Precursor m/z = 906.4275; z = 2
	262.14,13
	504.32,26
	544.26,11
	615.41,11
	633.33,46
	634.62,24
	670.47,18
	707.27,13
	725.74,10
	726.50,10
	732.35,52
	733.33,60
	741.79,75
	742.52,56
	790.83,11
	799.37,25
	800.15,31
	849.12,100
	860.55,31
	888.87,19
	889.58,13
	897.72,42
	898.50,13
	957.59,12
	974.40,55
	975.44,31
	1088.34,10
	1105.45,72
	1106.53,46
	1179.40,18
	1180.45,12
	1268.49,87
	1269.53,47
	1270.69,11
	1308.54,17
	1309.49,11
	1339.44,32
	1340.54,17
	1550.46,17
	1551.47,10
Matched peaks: 849.12 (y14²⁺); 1268.49 (y10); 741.79 (y12²⁺); 1105.45 (y9); 974.40 (y8); 732.35 (y6); 1269.53 (y10 isotope); 633.33 (y5); 1106.53 (y9 isotope); 897.72 (prec-H2O²⁺); 1339.44 (y11); 975.44 (y8 isotope); 860.55 (y7); 504.32 (y4); 799.37 (y13²⁺); 634.62 (y10²⁺); 670.47 (y11²⁺); 1179.40 (b10); 1340.54 (y11 isotope); 1550.46 (b13); 1308.54 (b11); 707.27 (b6); 262.14 (y2); 1180.45 (b10 isotope); 1309.49 (b11 isotope); 544.26 (b5); 1088.34 (y9-NH3); 1551.47 (b13 isotope)
Candidate sequences:
- DVDE[Methyl]AYMNKVELESR | fairly high
Modifications: methylation on E4 | Theoretical neutral mass: 1810.8407 Da | Precursor error: -0.2 ppm | Protein: Keratin, type II cytoskeletal 8 (KRT8, P05787) | Observed mass: 1810.840 Da | Order taken from the database: L12-E13, S14-R15

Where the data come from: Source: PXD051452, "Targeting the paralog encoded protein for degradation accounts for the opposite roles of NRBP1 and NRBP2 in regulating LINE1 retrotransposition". Taxonomy: Homo sapiens. The sample: strain: MCF-7; material: cells; extract: immunoprecipitate, in-gel trypsin digest. Digest: trypsin. MS2 resolution: low (0.5 m/z tolerance).